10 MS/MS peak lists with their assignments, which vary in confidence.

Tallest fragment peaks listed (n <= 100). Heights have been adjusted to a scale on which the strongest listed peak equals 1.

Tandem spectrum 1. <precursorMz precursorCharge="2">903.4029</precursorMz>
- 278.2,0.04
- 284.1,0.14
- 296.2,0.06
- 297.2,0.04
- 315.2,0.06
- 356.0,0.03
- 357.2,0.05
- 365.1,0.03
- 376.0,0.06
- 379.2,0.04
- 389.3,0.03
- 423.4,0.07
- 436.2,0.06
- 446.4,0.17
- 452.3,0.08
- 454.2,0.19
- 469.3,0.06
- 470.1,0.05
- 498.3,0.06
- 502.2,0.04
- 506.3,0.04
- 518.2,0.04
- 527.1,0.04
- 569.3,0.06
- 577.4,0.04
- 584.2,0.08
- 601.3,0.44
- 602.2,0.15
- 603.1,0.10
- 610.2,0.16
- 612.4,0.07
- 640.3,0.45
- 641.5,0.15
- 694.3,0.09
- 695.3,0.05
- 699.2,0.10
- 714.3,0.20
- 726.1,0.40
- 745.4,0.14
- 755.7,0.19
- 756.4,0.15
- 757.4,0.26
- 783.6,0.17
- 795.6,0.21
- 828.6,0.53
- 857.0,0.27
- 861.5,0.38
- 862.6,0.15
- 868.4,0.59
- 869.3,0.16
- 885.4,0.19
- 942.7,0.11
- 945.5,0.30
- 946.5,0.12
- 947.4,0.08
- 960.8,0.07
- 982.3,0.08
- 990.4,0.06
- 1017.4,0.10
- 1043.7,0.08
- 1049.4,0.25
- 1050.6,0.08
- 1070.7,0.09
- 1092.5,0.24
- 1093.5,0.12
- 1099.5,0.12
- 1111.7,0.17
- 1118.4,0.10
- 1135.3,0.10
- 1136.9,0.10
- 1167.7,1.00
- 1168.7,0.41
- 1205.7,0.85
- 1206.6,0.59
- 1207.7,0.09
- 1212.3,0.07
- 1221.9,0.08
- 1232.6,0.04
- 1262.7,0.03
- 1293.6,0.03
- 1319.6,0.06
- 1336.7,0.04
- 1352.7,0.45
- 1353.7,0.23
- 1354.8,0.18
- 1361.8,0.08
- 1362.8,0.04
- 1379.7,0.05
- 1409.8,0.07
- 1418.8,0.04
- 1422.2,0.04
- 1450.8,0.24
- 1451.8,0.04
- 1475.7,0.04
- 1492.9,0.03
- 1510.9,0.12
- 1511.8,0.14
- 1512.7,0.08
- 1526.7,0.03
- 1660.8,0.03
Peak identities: 296.2 = y2+; 454.2 = y4+; 601.3 = y5+; 714.3 = y6+; 861.5 = y7+; 990.4 = y8+; 502.2 = b4+; 745.4 = b7+; 945.5 = b9+; 1092.5 = b10+; 1205.7 = b11+; 1352.7 = b12+; 1409.8 = b13+; 1510.9 = b14+; 278.2 = y2-H2O+; 379.2 = y3-H2O+; 436.2 = y4-H2O+; 584.2 = y5-NH3+; 1492.9 = b14-H2O+; 602.2 = y5+ isotope; 862.6 = y7+ isotope; 946.5 = b9+ isotope; 1093.5 = b10+ isotope; 1206.6 = b11+ isotope; 1353.7 = b12+ isotope; 1511.8 = b14+ isotope
ID: RTDEGGEAEFIFGTYN
Est. probability: 98%
Calculated monoisotopic mass: 1804.7904 Da
Species: Saccharomyces cerevisiae

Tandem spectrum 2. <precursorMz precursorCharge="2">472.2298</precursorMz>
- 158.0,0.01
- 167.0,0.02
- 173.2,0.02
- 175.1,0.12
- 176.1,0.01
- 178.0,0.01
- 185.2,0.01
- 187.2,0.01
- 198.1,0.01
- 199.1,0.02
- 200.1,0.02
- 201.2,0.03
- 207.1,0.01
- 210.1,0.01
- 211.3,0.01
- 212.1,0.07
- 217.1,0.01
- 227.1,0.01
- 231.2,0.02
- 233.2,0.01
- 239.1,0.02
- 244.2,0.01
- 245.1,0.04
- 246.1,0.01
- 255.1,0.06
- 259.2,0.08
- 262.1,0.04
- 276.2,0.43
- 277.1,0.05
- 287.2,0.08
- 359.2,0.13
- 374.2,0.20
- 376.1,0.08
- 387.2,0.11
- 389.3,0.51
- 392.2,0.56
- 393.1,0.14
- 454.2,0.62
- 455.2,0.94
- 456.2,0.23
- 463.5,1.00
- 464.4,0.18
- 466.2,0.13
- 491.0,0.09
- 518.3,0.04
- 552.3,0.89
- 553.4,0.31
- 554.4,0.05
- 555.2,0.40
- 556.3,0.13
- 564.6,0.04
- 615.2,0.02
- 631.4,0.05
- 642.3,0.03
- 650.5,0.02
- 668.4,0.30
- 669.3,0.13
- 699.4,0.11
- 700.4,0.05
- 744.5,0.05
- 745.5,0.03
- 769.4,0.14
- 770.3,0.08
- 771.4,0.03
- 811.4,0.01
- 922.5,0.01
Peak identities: 175.1 = y1+; 276.2 = y2+; 389.3 = y3+; 552.3 = y4+; 699.4 = y5+; 245.1 = b2+; 392.2 = b3+; 555.2 = b4+; 668.4 = b5+; 769.4 = b6+; 259.2 = y2-NH3+; 374.2 = b3-H2O+; 463.5 = prec-H2O++; 393.1 = b3+ isotope; 553.4 = y4+ isotope; 556.3 = b4+ isotope; 669.3 = b5+ isotope; 700.4 = y5+ isotope; 770.3 = b6+ isotope
ID: (fo)-DTFYITR
Est. probability: 80%
Other contenders: DT(fo)FYITR (10%)
The site of the modification is ambiguous.
Species: Saccharomyces cerevisiae

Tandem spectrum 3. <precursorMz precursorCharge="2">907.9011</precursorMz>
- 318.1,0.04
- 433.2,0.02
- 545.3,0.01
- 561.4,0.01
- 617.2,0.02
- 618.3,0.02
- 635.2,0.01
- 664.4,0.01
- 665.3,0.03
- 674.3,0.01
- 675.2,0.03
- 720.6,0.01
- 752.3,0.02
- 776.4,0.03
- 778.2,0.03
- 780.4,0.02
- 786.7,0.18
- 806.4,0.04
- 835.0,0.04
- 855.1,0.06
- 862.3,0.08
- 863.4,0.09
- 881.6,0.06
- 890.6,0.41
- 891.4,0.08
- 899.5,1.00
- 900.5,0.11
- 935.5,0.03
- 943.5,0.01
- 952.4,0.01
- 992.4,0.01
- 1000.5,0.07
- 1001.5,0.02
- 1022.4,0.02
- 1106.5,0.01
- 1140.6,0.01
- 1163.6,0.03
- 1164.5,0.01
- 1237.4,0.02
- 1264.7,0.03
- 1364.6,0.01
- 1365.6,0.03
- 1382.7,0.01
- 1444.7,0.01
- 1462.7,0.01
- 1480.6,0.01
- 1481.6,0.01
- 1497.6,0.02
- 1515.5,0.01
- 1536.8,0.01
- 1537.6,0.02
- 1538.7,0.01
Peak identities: none made
ID: unidentified

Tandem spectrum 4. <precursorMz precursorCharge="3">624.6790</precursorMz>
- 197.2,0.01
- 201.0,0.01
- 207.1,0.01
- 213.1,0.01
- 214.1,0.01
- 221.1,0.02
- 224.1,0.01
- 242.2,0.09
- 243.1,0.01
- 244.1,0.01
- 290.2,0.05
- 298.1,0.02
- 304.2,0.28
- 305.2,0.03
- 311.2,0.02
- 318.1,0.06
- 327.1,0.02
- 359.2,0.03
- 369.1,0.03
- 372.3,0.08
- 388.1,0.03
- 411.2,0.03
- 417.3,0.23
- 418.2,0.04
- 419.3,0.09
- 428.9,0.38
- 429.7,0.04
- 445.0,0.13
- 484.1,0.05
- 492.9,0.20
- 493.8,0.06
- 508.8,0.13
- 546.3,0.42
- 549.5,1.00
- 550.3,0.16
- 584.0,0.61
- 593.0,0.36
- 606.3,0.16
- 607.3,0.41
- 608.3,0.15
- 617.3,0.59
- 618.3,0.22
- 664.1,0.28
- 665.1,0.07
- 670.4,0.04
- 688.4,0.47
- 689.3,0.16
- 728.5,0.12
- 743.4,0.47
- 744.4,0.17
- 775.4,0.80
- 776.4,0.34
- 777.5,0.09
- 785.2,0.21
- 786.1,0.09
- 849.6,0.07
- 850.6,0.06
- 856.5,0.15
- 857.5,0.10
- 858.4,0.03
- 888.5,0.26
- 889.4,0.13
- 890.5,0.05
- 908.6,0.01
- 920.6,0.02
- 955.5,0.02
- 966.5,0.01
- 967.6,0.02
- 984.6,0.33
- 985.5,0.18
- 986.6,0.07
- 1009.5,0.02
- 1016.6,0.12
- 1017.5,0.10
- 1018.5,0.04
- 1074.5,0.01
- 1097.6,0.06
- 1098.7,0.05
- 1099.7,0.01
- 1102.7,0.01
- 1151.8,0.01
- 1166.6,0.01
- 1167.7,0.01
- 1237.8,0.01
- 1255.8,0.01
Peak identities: 304.2 = y2+; 417.3 = y3+; 546.3 = y4+; 617.3 = y5+; 688.4 = y6+; 775.4 = y7+; 388.1 = y7++; 888.5 = y8+; 445.0 = y8++; 1016.6 = y9+; 508.8 = y9++; 318.1 = b2+; 419.3 = b3+; 743.4 = b6+; 372.3 = b6++; 856.5 = b7+; 428.9 = b7++; 984.6 = b8+; 492.9 = b8++; 1097.6 = b9+; 549.5 = b9++; 593.0 = b10++; 664.1 = b12++; 728.5 = b13++; 785.2 = b14++; 849.6 = b15++; 584.0 = b10-H2O++; 290.2 = a2+; 418.2 = y3+ isotope; 618.3 = y5+ isotope; 689.3 = y6+ isotope; 744.4 = b6+ isotope; 776.4 = y7+ isotope; 857.5 = b7+ isotope; 889.4 = y8+ isotope; 985.5 = b8+ isotope; 1017.5 = y9+ isotope; 1098.7 = b9+ isotope
ID: (cam)-IFTPNLLQISAAELER
Est. probability: 70%

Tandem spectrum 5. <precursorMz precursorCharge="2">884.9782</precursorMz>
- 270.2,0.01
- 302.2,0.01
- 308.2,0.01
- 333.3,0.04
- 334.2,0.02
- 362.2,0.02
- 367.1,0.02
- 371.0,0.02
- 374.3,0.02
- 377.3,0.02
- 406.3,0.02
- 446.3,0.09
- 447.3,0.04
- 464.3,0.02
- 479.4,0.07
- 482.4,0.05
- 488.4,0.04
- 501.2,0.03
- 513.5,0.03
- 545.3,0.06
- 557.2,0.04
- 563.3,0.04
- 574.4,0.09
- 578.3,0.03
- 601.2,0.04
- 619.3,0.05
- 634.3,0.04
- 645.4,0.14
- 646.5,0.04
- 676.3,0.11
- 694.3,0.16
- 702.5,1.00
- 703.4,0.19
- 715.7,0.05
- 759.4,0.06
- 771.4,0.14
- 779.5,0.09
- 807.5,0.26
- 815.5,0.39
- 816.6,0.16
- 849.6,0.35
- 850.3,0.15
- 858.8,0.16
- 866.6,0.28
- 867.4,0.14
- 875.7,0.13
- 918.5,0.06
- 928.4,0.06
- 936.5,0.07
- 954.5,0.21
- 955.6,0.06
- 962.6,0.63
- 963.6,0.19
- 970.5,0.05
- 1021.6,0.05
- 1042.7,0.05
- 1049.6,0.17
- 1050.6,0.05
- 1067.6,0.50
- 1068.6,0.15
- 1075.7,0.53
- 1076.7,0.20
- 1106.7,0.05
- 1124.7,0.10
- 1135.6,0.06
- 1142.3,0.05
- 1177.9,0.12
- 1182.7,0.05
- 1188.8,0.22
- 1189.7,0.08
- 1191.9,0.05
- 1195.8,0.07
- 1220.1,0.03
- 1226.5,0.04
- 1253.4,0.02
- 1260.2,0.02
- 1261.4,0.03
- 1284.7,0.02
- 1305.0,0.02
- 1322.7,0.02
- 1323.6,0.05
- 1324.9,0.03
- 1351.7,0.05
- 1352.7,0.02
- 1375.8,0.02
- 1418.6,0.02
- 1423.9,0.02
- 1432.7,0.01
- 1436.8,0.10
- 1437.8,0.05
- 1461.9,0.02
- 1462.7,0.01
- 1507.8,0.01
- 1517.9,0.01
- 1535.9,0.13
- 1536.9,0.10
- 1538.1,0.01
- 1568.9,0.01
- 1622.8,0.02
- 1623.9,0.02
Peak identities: 333.3 = y3+; 446.3 = y4+; 574.4 = y5+; 645.4 = y6+; 702.5 = y7+; 815.5 = y8+; 962.6 = y9+; 1075.7 = y10+; 1188.8 = y11+; 1461.9 = y13+; 308.2 = b3+; 694.3 = b6+; 807.5 = b7+; 954.5 = b8+; 1067.6 = b9+; 1124.7 = b10+; 1195.8 = b11+; 1323.6 = b12+; 1436.8 = b13+; 1535.9 = b14+; 563.3 = b5-H2O+; 676.3 = b6-H2O+; 936.5 = b8-H2O+; 1049.6 = b9-H2O+; 1106.7 = b10-H2O+; 1517.9 = b14-H2O+; 367.1 = a4+; 779.5 = a7+; 646.5 = y6+ isotope; 703.4 = y7+ isotope; 816.6 = y8+ isotope; 955.6 = b8+ isotope; 963.6 = y9+ isotope; 1050.6 = b9-H2O+ isotope; 1068.6 = b9+ isotope; 1076.7 = y10+ isotope; 1189.7 = y11+ isotope; 1437.8 = b13+ isotope; 1462.7 = y13+ isotope; 1536.9 = b14+ isotope
ID: SGYSE(cam)IIFLGAQIVSK
Est. probability: 65%
Other contenders: (cam)-SGYSEIIFLGAQIVSK (10%)
The site of the modification is ambiguous.

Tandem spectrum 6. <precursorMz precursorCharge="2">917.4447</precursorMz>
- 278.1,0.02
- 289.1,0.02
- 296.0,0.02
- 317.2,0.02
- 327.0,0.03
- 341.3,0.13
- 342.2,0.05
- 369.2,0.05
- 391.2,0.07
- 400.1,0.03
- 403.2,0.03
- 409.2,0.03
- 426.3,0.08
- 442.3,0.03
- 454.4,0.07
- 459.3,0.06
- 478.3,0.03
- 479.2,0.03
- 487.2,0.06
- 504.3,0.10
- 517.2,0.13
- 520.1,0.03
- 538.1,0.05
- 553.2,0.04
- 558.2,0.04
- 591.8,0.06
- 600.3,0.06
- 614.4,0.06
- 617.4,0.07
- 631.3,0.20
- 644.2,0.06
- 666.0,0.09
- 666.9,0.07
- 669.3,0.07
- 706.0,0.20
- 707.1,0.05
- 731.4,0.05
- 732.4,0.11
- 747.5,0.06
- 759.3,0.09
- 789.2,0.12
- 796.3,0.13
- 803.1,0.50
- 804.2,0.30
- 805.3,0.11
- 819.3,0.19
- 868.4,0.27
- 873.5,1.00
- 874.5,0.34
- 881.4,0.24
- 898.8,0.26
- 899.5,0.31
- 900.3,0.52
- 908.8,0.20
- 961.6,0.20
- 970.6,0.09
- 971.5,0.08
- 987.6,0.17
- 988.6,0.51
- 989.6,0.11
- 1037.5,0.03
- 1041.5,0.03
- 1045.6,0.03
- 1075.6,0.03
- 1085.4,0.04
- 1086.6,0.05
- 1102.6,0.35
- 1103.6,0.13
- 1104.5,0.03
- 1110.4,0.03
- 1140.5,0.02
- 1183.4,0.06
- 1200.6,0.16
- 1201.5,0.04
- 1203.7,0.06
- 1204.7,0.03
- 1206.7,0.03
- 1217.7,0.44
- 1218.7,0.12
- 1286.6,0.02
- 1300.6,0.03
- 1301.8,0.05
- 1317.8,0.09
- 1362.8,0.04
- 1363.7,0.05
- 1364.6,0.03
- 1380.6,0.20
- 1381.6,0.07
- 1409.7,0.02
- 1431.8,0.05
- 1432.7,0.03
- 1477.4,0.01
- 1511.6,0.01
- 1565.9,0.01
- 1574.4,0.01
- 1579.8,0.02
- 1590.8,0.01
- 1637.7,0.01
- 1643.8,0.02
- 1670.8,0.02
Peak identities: 289.1 = y2+; 403.2 = y3+; 517.2 = y4+; 631.3 = y5+; 759.3 = y6+; 873.5 = y7+; 988.6 = y8+; 1217.7 = y10+; 1380.6 = y11+; 747.5 = y12++; 341.3 = b3+; 454.4 = b4+; 617.4 = b5+; 731.4 = b6+; 961.6 = b8+; 1075.6 = b9+; 1203.7 = b10+; 1317.8 = b11+; 1431.8 = b12+; 614.4 = y5-NH3+; 970.6 = y8-H2O+; 1085.4 = y9-H2O+; 1086.6 = y9-NH3+; 1200.6 = y10-NH3+; 1362.8 = y11-H2O+; 1363.7 = y11-NH3+; 1300.6 = b11-NH3+; 426.3 = a4+; 908.8 = prec-H2O++; 874.5 = y7+ isotope; 989.6 = y8+ isotope; 1201.5 = y10-NH3+ isotope; 1204.7 = b10+ isotope; 1218.7 = y10+ isotope; 1364.6 = y11-NH3+ isotope; 1381.6 = y11+ isotope; 1432.7 = b12+ isotope
ID: LLNLYNDN(deam)NKNNNNR
Est. probability: 90%
Other contenders: LLNLYNDNN(deam)KNNNNR (5%)
The site of the modification is ambiguous.
Calculated monoisotopic mass: 1832.8765 Da
Species: Saccharomyces cerevisiae

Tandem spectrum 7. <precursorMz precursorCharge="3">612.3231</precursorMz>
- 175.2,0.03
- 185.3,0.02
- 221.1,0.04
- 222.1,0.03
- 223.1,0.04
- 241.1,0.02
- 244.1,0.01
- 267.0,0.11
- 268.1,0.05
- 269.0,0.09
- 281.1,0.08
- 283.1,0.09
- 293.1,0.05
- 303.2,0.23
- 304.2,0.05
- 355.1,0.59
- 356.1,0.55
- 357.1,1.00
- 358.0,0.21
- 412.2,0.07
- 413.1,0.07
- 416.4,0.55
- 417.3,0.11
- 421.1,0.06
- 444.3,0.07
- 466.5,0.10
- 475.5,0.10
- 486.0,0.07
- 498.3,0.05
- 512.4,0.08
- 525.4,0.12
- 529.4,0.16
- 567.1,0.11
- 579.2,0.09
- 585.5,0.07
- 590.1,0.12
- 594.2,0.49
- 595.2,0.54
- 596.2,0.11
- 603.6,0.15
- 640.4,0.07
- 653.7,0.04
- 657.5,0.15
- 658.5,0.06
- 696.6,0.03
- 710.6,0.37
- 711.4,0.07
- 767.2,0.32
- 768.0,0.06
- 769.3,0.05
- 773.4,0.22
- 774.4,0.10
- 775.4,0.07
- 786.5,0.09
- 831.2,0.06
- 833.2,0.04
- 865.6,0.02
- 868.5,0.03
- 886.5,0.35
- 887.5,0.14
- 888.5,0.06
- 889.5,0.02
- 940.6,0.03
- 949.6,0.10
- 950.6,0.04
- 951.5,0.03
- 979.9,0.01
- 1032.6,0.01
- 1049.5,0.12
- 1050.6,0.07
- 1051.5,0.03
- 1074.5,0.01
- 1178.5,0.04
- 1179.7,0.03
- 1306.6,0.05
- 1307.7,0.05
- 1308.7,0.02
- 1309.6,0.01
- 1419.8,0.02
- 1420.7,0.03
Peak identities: 175.2 = y1+; 303.2 = y2+; 416.4 = y3+; 529.4 = y4+; 657.5 = y5+; 786.5 = y6+; 949.6 = y7+; 475.5 = y7++; 696.6 = y11++; 444.3 = b4+; 773.4 = b7+; 886.5 = b8+; 1049.5 = b9+; 525.4 = b9++; 1178.5 = b10+; 590.1 = b10++; 1306.6 = b11+; 1419.8 = b12+; 710.6 = b12++; 767.2 = b13++; 512.4 = y4-NH3+; 640.4 = y5-NH3+; 466.5 = y7-H2O++; 868.5 = b8-H2O+; 417.3 = y3+ isotope; 658.5 = y5+ isotope; 774.4 = b7+ isotope; 887.5 = b8+ isotope; 950.6 = y7+ isotope; 1050.6 = b9+ isotope; 1179.7 = b10+ isotope
ID: (fo)-KADTDTLLYEQIIQR
Est. probability: 50%
Other contenders: KADT(fo)DTLLYEQIIQR (30%)
The site of the modification is ambiguous.

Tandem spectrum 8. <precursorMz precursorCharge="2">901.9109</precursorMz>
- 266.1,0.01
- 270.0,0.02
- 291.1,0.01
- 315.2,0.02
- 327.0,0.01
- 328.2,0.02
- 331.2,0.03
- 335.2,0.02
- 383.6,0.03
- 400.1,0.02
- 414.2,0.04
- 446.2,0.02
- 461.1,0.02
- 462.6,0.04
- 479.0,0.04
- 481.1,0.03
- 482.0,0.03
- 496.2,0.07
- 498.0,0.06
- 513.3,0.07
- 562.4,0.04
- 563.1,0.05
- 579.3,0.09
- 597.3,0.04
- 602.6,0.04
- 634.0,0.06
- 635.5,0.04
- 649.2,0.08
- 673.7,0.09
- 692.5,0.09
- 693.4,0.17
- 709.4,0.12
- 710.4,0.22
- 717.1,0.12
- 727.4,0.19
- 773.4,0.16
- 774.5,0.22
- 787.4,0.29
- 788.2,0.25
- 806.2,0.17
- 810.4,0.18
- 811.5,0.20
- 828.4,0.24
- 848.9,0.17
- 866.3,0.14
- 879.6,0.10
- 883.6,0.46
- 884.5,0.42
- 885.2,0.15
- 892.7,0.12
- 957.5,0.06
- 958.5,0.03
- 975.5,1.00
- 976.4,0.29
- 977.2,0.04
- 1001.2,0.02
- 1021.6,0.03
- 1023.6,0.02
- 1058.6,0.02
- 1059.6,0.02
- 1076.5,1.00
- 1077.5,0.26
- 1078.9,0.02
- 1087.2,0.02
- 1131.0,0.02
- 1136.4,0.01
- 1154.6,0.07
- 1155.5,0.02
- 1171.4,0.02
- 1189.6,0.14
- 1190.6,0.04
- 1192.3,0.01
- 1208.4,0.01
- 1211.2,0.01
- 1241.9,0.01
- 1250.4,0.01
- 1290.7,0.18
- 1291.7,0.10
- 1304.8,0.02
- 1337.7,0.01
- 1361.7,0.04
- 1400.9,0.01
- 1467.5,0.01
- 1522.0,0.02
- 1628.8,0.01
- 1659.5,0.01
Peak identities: 562.4 = y4+; 649.2 = y5+; 975.5 = y8+; 1076.5 = y9+; 1189.6 = y10+; 1290.7 = y11+; 1361.7 = y12+; 328.2 = b3+; 513.3 = b5+; 727.4 = b7+; 828.4 = b8+; 1154.6 = b11+; 957.5 = y8-H2O+; 1058.6 = y9-H2O+; 496.2 = b5-NH3+; 597.3 = b6-NH3+; 709.4 = b7-H2O+; 710.4 = b7-NH3+; 810.4 = b8-H2O+; 811.5 = b8-NH3+; 1021.6 = b10-H2O+; 1337.7 = b13-H2O+; 414.2 = a4+; 976.4 = y8+ isotope; 1077.5 = y9+ isotope; 1155.5 = b11+ isotope; 1190.6 = y10+ isotope; 1291.7 = y11+ isotope
ID: VNNNATLTPNDSNDE(cam)K
Est. probability: 45%
Other contenders: VNNNATLTPNDSND(cam)EK (25%)
The site of the modification is ambiguous.

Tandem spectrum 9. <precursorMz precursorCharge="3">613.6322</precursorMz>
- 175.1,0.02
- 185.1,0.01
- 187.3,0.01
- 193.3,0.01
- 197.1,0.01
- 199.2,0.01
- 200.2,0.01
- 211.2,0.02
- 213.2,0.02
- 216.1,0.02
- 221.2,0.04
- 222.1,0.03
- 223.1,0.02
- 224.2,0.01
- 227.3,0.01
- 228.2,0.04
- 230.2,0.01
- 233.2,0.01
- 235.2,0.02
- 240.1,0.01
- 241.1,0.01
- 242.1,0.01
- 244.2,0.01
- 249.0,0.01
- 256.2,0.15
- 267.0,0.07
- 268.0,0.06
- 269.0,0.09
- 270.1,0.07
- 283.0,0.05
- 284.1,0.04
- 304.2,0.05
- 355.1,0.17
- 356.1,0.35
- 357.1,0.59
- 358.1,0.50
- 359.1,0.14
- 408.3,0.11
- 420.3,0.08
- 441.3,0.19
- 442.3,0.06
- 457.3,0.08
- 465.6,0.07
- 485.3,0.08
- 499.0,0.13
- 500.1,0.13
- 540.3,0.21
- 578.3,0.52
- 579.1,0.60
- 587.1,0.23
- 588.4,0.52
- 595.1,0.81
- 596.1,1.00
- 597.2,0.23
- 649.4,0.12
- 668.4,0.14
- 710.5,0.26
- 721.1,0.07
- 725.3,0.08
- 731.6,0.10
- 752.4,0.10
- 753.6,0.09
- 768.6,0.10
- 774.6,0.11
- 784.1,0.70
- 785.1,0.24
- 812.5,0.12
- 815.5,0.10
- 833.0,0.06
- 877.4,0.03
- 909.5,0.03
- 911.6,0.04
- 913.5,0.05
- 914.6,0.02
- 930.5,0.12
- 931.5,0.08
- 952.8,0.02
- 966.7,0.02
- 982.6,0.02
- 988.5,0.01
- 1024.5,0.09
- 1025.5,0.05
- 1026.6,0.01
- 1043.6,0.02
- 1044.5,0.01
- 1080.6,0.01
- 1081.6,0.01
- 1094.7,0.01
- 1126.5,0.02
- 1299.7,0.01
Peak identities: 175.1 = y1+; 304.2 = y2+; 441.3 = y3+; 221.2 = y3++; 540.3 = y4+; 668.4 = y5+; 815.5 = y6+; 408.3 = y6++; 930.5 = y7+; 1043.6 = y8+; 596.1 = y9++; 710.5 = y11++; 812.5 = y13++; 420.3 = b4+; 649.4 = b6+; 909.5 = b8+; 1024.5 = b9+; 1299.7 = b11+; 768.6 = b13++; 833.0 = b14++; 913.5 = y7-NH3+; 442.3 = y3+ isotope; 914.6 = y7-NH3+ isotope; 931.5 = y7+ isotope
ID: SKFGGD(cam)FLDFQVHER
Est. probability: 30%
Other contenders: (cam)-SKFGGDFLDFQVHER (20%); SK(cam)FGGDFLDFQVHER (15%)
The site of the modification is ambiguous.

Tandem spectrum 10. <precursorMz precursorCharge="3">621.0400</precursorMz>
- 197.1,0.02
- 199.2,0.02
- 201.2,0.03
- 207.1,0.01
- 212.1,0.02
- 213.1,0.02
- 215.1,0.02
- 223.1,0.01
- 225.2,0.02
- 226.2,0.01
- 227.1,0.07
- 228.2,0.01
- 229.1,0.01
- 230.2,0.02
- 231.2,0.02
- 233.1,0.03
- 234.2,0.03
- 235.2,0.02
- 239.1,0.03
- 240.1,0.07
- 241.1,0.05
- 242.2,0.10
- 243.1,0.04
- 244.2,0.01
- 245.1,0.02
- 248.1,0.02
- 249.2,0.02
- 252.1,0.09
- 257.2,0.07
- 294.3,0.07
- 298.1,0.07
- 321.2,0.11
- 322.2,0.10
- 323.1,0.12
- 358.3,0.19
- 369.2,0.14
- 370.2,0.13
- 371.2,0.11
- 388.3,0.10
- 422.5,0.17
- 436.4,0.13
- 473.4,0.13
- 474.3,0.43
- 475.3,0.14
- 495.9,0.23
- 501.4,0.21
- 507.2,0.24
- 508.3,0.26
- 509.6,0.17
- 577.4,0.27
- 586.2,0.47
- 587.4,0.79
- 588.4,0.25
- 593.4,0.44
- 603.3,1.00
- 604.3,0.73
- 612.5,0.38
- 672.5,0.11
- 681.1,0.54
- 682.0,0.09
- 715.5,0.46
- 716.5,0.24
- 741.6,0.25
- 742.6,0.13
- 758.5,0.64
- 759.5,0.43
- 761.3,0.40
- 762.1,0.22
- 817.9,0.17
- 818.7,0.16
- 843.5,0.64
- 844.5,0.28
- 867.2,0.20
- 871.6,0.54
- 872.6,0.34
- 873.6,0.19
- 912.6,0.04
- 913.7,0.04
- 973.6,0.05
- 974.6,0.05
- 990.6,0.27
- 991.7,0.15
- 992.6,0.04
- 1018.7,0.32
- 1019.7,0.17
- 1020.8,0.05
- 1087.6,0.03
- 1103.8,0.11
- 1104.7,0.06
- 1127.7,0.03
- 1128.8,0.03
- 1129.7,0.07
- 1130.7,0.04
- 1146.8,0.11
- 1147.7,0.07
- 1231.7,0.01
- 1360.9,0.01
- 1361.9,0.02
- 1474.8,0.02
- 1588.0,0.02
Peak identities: 388.3 = y3+; 501.4 = y4+; 758.5 = y6+; 871.6 = y7+; 436.4 = y7++; 1018.7 = y8+; 1146.8 = y9+; 474.3 = b3+; 587.4 = b4+; 294.3 = b4++; 715.5 = b5+; 358.3 = b5++; 843.5 = b6+; 422.5 = b6++; 990.6 = b7+; 495.9 = b7++; 1103.8 = b8+; 1231.7 = b9+; 1360.9 = b10+; 681.1 = b10++; 257.2 = y2-H2O+; 741.6 = y6-NH3+; 1129.7 = y9-NH3+; 973.6 = b7-NH3+; 475.3 = b3+ isotope; 588.4 = b4+ isotope; 716.5 = b5+ isotope; 742.6 = y6-NH3+ isotope; 844.5 = b6+ isotope; 872.6 = y7+ isotope; 991.7 = b7+ isotope; 1019.7 = y8+ isotope; 1104.7 = b8+ isotope; 1130.7 = y9-NH3+ isotope; 1147.7 = y9+ isotope
ID: (cam)-RIFLQQFLQELLKK
Est. probability: 65%

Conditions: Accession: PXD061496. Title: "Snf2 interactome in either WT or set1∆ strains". The sample was prepared from Saccharomyces cerevisiae. Peptides were produced with trypsin as the protease. Instrument: Orbitrap Fusion. Fragments were measured at unit resolution, so match them within 0.5 m/z.